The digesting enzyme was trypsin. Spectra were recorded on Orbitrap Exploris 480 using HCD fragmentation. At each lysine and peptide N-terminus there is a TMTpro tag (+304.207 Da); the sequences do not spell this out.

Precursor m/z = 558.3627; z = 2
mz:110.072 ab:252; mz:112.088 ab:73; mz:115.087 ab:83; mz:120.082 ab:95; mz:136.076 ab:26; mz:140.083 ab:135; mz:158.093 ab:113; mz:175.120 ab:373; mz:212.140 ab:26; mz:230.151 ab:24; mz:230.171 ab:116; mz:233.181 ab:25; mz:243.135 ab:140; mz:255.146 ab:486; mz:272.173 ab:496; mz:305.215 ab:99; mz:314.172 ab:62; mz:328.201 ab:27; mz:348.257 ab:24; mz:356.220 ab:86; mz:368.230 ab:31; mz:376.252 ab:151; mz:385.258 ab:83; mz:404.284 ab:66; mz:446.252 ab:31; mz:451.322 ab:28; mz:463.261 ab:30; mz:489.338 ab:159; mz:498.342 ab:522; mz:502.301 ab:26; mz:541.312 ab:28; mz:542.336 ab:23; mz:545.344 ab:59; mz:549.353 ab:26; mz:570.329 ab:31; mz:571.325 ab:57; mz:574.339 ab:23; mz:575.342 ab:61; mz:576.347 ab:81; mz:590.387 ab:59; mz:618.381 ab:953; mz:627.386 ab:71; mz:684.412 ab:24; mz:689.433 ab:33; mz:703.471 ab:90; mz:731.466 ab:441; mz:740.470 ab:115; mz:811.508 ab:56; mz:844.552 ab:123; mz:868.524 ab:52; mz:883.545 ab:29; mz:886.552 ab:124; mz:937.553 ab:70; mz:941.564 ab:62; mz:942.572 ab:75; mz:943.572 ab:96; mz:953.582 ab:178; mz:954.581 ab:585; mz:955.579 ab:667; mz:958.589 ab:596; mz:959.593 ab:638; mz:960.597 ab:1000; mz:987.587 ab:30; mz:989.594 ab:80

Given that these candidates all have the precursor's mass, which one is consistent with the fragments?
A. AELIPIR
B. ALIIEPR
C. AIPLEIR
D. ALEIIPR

Answer: D
The b and y ion matches total 7 for A, 7 for B, 5 for C and 11 for D.

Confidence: high, 99%
Fragment annotation: immonium R-17 at 112.088; y1-17 at 158.093; y1 at 175.120; int(LE) at 243.135; y2-17 at 255.146; y2 at 272.173; intact tag at 305.215; a1 at 348.257; int(LEI) at 356.220; y3-17 at 368.230; b1 at 376.252; y3 at 385.258; b2 at 489.338; y4 at 498.342; precursor-18^2 at 549.353; a3 at 590.387; b3 at 618.381; y5 at 627.386; a4 at 703.471; b4 at 731.466; y6 at 740.470; b5 at 844.552